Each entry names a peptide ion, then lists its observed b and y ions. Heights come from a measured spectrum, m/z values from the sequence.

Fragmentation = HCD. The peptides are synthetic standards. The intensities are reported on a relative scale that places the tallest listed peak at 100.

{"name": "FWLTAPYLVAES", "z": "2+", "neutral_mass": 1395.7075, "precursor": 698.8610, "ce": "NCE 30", "peak_list": [[106.0499, 16, "y1"], [235.0925, 26, "y2"], [306.1296, 22, "y3"], [334.1550, 100, "b2"], [405.1980, 14, "y4"], [447.2391, 16, "b3"], [518.2820, 8, "y5"], [548.2867, 8, "b4"], [619.3239, 32, "b5"], [681.3454, 2, "y6"], [716.3766, 11, "b6"], [778.3981, 22, "y7"], [849.4352, 6, "y8"], [879.4399, 40, "b7"], [992.5240, 41, "b8"], [1063.5670, 2, "y10"], [1091.5924, 7, "b9"], [1162.6295, 2, "b10"]]}

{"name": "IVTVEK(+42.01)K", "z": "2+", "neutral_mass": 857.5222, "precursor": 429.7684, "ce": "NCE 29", "peak_list": [[147.1128, 3, "y1"], [213.1598, 18, "b2"], [317.2183, 26, "y2"], [446.2609, 11, "y3"], [646.3770, 100, "y5"], [745.4454, 13, "y6"]]}

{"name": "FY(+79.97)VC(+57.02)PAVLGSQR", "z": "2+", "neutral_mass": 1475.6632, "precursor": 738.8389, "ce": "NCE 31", "peak_list": [[175.1190, 11, "y1"], [390.2096, 2, "y3"], [391.1053, 62, "b2"], [414.2403, 2, "y8 2+"], [447.2310, 16, "y4"], [490.1738, 34, "b3"], [494.2556, 2, "y9 2+"], [560.3151, 26, "y5"], [650.2044, 10, "b4"], [659.3835, 8, "y6"], [730.4206, 6, "y7"], [818.2943, 2, "b6"], [827.4734, 100, "y8"], [917.3627, 8, "b7"], [987.5040, 40, "y9"], [1086.5724, 32, "y10"]]}

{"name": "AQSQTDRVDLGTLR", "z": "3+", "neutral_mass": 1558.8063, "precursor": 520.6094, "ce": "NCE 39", "peak_list": [[175.1190, 40, "y1"], [200.1030, 24, "b2"], [287.1350, 2, "b3"], [288.2030, 6, "y2"], [389.2507, 3, "y3"], [446.2722, 18, "y4"], [465.2800, 31, "y8 2+"], [501.2360, 1, "b9 2+"], [522.7935, 8, "y9 2+"], [559.3562, 48, "y5"], [573.3173, 23, "y10 2+"], [637.3466, 14, "y11 2+"], [674.3832, 14, "y6"], [680.8626, 100, "y12 2+"], [744.8919, 3, "y13 2+"], [773.4516, 9, "y7"]]}

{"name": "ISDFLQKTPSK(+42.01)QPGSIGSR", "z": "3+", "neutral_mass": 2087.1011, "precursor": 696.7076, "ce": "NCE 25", "peak_list": [[201.1234, 15, "b2"], [316.1503, 4, "b3"], [337.1850, 33, "y7 2+"], [463.2187, 16, "b4"], [519.2885, 4, "y5"], [576.3100, 15, "y6"], [578.3094, 30, "y11 2+"], [628.8333, 9, "y12 2+"], [644.3508, 13, "b11 2+"], [673.3628, 100, "y7"], [692.8808, 26, "y13 2+"], [704.3614, 3, "b6"], [708.3801, 23, "b12 2+"], [756.9101, 41, "y14 2+"], [801.4213, 22, "y8"], [813.4521, 31, "y15 2+"], [832.4564, 4, "b7"], [886.9863, 19, "y16 2+"], [933.5040, 19, "b8"], [944.4998, 37, "y17 2+"], [988.0158, 41, "y18 2+"], [1155.6117, 9, "y11"], [1287.6943, 4, "b11"], [1415.7529, 3, "b12"]]}

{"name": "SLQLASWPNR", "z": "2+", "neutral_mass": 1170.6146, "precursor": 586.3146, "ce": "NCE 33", "peak_list": [[175.1190, 12, "y1"], [201.1234, 34, "b2"], [289.1619, 3, "y2"], [329.1819, 45, "b3"], [386.2146, 61, "y3"], [442.2660, 11, "b4"], [486.2565, 1, "y8 2+"], [513.3031, 4, "b5"], [572.2939, 34, "y4"], [600.3351, 1, "b6"], [659.3260, 77, "y5"], [730.3631, 100, "y6"], [843.4471, 75, "y7"], [971.5057, 28, "y8"]]}

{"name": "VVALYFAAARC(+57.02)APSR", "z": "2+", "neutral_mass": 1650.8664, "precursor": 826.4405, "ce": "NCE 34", "peak_list": [[175.1190, 48, "y1"], [199.1441, 66, "b2"], [270.1812, 100, "b3"], [359.2037, 16, "y3"], [383.2653, 23, "b4"], [430.2408, 8, "y4"], [531.8083, 4, "b10 2+"], [590.2715, 16, "y5"], [635.3115, 12, "y11 2+"], [691.8535, 12, "y12 2+"], [727.3721, 22, "y13 2+"], [776.9063, 7, "y14 2+"], [959.4839, 6, "y9"], [1106.5524, 10, "y10"], [1222.6401, 6, "b11"], [1269.6157, 6, "y11"], [1293.6772, 5, "b12"], [1477.7621, 7, "b14"]]}

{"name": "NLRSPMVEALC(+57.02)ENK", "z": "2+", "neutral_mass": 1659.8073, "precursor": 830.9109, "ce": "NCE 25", "peak_list": [[261.1557, 100, "y2"], [798.4291, 100, "b7"], [1111.5929, 100, "b10"], [1400.6661, 100, "b12"]]}

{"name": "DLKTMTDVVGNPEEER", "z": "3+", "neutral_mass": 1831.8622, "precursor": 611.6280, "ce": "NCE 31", "peak_list": [[175.1190, 11, "y1"], [229.1183, 5, "b2"], [304.1616, 7, "y2"], [330.1534, 52, "y5 2+"], [387.1748, 2, "y6 2+"], [403.1917, 2, "b7 2+"], [433.2041, 13, "y3"], [452.7259, 5, "b8 2+"], [458.2609, 3, "b4"], [465.2198, 2, "y8 2+"], [562.2467, 11, "y4"], [589.3014, 3, "b5"], [659.2995, 92, "y5"], [690.3491, 3, "b6"], [805.3760, 53, "b7"], [830.3639, 100, "y7"], [904.4445, 45, "b8"], [929.4323, 22, "y8"], [1060.5343, 3, "b10"], [1174.5773, 2, "b11"]]}

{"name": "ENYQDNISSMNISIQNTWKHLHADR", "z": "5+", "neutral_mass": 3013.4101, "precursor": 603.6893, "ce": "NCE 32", "peak_list": [[175.1190, 26, "y1"], [181.0951, 4, "y3 2+"], [244.0928, 14, "b2"], [249.6246, 2, "y4 2+"], [290.1459, 3, "y2"], [361.1830, 7, "y3"], [374.6961, 5, "y6 2+"], [407.1561, 10, "b3"], [438.7436, 3, "y7 2+"], [469.2410, 5, "y11 3+"], [498.2419, 18, "y4"], [506.9357, 4, "y12 3+"], [531.7832, 5, "y8 2+"], [535.2147, 5, "b4"], [535.9464, 16, "y13 3+"], [573.6411, 10, "y14 3+"], [582.3071, 8, "y9 2+"], [611.3260, 13, "y5"], [611.6553, 7, "y15 3+"], [639.3286, 19, "y10 2+"], [650.2416, 4, "b5"], [655.3355, 9, "y16 3+"], [684.3462, 7, "y17 3+"], [703.3578, 31, "y11 2+"], [713.3569, 8, "y18 3+"], [748.3849, 24, "y6"], [759.8998, 27, "y12 2+"], [764.2845, 20, "b6"], [803.4158, 100, "y13 2+"], [859.9579, 22, "y14 2+"], [876.4799, 8, "y7"], [916.9794, 28, "y15 2+"], [924.4488, 3, "y23 3+"], [982.4996, 5, "y16 2+"], [1062.5592, 4, "y8"], [1069.5316, 2, "y18 2+"], [1277.6498, 3, "y10"]]}

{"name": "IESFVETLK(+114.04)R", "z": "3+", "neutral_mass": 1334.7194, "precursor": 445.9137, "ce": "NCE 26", "peak_list": [[175.1190, 17, "y1"], [243.1339, 61, "b2"], [265.6741, 6, "y3 2+"], [316.1979, 24, "y4 2+"], [330.1660, 14, "b3"], [380.7192, 3, "y5 2+"], [417.2568, 61, "y2"], [430.2534, 18, "y6 2+"], [477.2344, 18, "b4"], [503.7876, 9, "y7 2+"], [530.3409, 52, "y3"], [547.3036, 24, "y8 2+"], [576.3028, 18, "b5"], [611.8250, 16, "y9 2+"], [631.3886, 100, "y4"], [705.3454, 9, "b6"], [760.4312, 94, "y5"], [806.3931, 3, "b7"], [859.4996, 53, "y6"], [1006.5680, 3, "y7"]]}